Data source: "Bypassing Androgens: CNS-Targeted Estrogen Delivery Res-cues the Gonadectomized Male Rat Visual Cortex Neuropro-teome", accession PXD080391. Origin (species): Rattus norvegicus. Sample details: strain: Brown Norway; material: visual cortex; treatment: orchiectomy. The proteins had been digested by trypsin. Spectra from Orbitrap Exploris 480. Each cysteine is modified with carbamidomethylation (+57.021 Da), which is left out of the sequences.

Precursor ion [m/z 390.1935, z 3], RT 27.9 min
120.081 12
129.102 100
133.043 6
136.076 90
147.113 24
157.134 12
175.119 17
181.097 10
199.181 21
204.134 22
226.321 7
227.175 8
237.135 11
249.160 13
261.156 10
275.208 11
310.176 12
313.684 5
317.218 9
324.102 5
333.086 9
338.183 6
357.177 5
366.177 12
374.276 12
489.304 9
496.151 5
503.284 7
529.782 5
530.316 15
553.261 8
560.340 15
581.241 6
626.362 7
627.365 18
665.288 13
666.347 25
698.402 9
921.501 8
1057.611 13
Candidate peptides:
* YCDGIADVKK | 0.99
Chemical formula: C50H81N13O17S
Calculated mass: 1167.5594 Da
Matched intensity: 48%
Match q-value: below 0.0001
Species: Rattus norvegicus
Residues the ladder does not order: Y1-C2, D3-G4
Annotated peaks: y1-H2O at 129.102 | Imm-Y at 136.076 | y1 at 147.113 | y5 at 560.340 | y3 at 374.276 | y2 at 275.208 | int CDG at 333.086 | y4 at 489.304 | Imm-C(cam) at 133.043 | b4 at 496.151 | int DGIA at 357.177 | b2 at 324.102